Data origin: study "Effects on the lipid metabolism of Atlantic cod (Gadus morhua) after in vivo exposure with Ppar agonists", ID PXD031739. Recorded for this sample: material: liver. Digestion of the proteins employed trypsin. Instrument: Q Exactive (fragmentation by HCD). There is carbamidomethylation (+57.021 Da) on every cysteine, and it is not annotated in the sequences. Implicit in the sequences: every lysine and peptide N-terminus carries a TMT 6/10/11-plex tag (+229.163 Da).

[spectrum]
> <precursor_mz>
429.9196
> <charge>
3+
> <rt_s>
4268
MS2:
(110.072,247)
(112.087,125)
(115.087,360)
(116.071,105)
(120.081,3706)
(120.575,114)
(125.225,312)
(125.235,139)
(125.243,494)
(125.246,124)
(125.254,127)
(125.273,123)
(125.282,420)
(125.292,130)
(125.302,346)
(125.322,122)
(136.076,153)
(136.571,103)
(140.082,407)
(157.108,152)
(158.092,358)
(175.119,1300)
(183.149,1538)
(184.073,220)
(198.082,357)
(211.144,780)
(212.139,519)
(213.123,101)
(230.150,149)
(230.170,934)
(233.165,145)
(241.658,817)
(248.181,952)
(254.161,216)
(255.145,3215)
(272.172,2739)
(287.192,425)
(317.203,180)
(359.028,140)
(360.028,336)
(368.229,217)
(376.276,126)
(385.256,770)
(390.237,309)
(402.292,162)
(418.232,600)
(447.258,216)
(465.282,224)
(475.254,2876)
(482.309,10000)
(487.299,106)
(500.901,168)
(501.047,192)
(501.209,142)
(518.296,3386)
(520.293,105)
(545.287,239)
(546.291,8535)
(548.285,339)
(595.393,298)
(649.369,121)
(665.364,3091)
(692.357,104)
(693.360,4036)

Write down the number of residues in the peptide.
Its length is 10 residues.

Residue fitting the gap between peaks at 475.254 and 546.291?
Gap: 71.037 | Match: alanine (A) | Residue mass: 71.037

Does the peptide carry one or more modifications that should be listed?
Nope.

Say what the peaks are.
y1+ +R 175.119, y2+ +P 272.172, y3+ +L 385.256, y4+ +P 482.309, y4++ 241.658, y5+ +I 595.393, b1+ +G 287.192, b2+ +M 418.232, b3+ +G 475.254, b4+ +A 546.291, b5+ +F 693.360, y1-H2O+ 157.108, y1-NH3+ 158.092, y2-H2O+ 254.161, y2-NH3+ 255.145, y3-NH3+ 368.229, y4-NH3+ 465.282, a2+ 390.237, a3+ 447.258, a4+ 518.296, a5+ 665.364, int(IP-CO) 183.149, int(IP) 211.144, imm R-NH3 112.087, imm F 120.081, whole tag 230.170

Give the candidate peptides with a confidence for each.
* GMGAFIPLPR | 0.99

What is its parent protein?
ST13 Hsp70 interacting protein (st13, A0A8C5F3W4), residues 37 to 46.

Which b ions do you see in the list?
b1, b2, b3, b4 and b5.

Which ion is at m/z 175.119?
The peak at m/z 175.119 comes from y1+, that is, the last residue (R), charge 1+.

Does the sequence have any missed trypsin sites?
Zero missed sites.